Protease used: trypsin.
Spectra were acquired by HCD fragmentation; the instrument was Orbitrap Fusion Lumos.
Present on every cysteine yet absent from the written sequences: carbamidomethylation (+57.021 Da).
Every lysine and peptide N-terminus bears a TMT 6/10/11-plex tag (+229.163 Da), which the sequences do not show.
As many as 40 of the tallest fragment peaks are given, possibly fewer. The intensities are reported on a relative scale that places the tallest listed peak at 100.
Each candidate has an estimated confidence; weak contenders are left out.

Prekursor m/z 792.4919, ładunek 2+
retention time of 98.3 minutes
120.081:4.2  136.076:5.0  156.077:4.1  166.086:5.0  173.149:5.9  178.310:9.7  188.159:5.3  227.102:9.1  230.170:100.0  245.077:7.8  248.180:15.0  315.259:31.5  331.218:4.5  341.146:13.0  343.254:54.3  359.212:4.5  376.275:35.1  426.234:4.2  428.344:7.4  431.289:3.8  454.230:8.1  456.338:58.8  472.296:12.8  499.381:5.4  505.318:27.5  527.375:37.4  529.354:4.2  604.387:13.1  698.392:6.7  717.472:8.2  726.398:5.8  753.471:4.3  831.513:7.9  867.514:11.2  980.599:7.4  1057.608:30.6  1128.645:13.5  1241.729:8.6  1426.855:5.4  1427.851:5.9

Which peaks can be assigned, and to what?
y(1)+ = 376.275, y(2)+ = 505.318, y(3)+ = 604.387, y(4)+ = 717.472, y(5)+ = 831.513, y(7)+ = 1057.608, y(8)+ = 1128.645, y(9)+ = 1241.729, b(1)+ = 343.254, b(2)+ = 456.338, b(3)+ = 527.375, b(5)+ = 753.471, b(6)+ = 867.514, b(7)+ = 980.599, a(1)+ = 315.259, a(2)+ = 428.344, a(3)+ = 499.381, int. PE = 227.102, int. PEN = 341.146, int. PENL = 454.230, intact tag = 230.170

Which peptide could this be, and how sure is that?
LLAPENLVEK
Est. probability: 0.99
Not ruled out: none found

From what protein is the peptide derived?
Atlastin-2 (Atl2, Q6PA06), residues 331 to 340.

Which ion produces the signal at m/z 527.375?
Peak at m/z 527.375, assigned b(3)+: the first 3 residues (LLA), charge 1+.

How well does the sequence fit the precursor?
Expected m/z 792.4923; deviation -0.5 ppm.

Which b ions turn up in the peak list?
b1, b2, b3, b5, b6 and b7.